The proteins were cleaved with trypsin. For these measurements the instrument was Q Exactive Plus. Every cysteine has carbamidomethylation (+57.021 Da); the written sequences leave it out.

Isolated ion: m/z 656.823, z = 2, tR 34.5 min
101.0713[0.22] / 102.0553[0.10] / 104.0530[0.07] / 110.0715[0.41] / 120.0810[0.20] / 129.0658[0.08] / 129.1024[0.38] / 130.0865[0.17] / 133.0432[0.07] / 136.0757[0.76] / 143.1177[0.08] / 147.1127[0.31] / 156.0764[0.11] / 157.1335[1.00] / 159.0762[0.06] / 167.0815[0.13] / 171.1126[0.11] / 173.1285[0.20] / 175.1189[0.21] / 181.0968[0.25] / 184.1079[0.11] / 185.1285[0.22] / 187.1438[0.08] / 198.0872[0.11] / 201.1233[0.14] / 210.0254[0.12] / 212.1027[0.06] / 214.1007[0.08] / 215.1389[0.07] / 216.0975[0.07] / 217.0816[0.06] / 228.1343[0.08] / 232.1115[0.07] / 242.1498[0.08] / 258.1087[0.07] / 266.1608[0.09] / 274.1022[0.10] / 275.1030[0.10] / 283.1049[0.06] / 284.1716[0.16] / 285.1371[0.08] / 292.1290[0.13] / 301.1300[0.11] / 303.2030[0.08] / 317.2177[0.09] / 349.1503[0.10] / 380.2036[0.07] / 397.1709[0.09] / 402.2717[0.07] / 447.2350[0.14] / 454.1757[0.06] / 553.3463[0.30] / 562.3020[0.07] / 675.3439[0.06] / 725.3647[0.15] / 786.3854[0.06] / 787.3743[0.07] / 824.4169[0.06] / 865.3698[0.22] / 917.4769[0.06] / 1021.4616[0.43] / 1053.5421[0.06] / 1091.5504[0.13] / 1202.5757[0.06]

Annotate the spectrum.
147.1127 [y_1], 303.2030 [y_3], 402.2717 [y_4], 562.3020 [y_5], 725.3647 [y_6], 1053.5421 [y_10], 129.1024 [y_1-H2O], 130.0865 [y_1-NH3], 101.0713 [a_1], 232.1115 [a_2], 104.0530 [M immonium], 133.0432 [C(cam) immonium], 136.0757 [Y immonium]

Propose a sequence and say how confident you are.
QMGATVYCVGVK
Match probability: 0.99

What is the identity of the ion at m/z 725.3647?
m/z 725.3647 is y_6: the last 6 residues (YCVGVK), charge 1+.

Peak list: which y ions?
y1, y3, y4, y5, y6 and y10.

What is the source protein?
Annexin (JEQ12_013049, A0A835ZK79), residues 213 to 224; the same sequence is also encoded elsewhere (other genes: 1).

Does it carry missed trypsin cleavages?
Missed cleavages: none.